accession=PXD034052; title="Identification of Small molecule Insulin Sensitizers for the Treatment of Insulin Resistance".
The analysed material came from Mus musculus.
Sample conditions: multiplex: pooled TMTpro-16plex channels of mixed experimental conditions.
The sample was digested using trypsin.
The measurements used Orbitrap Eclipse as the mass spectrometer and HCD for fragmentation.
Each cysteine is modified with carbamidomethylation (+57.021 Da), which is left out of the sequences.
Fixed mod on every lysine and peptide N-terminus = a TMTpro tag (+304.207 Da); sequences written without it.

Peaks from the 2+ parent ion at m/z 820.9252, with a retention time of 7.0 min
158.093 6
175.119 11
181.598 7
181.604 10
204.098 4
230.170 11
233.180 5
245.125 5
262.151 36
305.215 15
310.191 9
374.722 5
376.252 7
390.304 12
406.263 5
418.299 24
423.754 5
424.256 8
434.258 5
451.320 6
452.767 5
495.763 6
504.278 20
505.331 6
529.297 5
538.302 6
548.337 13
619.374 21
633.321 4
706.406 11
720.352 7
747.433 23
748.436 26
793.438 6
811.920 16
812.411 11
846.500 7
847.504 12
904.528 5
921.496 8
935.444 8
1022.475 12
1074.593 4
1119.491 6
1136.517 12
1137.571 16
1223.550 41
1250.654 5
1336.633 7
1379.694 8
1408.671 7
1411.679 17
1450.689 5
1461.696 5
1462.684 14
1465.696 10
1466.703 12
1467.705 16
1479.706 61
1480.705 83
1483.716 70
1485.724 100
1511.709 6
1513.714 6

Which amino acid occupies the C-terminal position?
Arginine (R)

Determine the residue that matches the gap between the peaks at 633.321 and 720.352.
Observed 87.031, residue mass 87.032, matched to serine (S).

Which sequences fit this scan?
* LSNSSQSELESR | 99%

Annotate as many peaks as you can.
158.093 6 y1-NH3
175.119 11 y1
181.598 7 n/a
181.604 10 n/a
204.098 4 n/a
230.170 11 n/a
233.180 5 n/a
245.125 5 y2-NH3
262.151 36 y2
305.215 15 cleaved tag
310.191 9 n/a
374.722 5 n/a
376.252 7 n/a
390.304 12 a1
406.263 5 n/a
418.299 24 b1
423.754 5 n/a
424.256 8 n/a
434.258 5 n/a
451.320 6 n/a
452.767 5 n/a
495.763 6 n/a
504.278 20 y4
505.331 6 b2
529.297 5 n/a
538.302 6 n/a
548.337 13 n/a
619.374 21 b3
633.321 4 y5
706.406 11 b4
720.352 7 y6
747.433 23 n/a
748.436 26 n/a
793.438 6 b5
811.920 16 parent-H2O^2
812.411 11 parent-NH3^2
846.500 7 n/a
847.504 12 n/a
904.528 5 n/a
921.496 8 b6
935.444 8 y8
1022.475 12 y9
1074.593 4 n/a
1119.491 6 y10-NH3
1136.517 12 y10
1137.571 16 b8
1223.550 41 y11
1250.654 5 b9
1336.633 7 n/a
1379.694 8 b10
1408.671 7 n/a
1411.679 17 n/a
1450.689 5 n/a
1461.696 5 n/a
1462.684 14 n/a
1465.696 10 n/a
1466.703 12 n/a
1467.705 16 n/a
1479.706 61 n/a
1480.705 83 n/a
1483.716 70 n/a
1485.724 100 n/a
1511.709 6 n/a
1513.714 6 n/a

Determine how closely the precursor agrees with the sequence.
Referenced to the computed m/z of 820.9242, the error is +1.3 ppm.

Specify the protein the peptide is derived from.
Golgin subfamily A member 5 (Golga5, Q9QYE6), residues 577 to 588.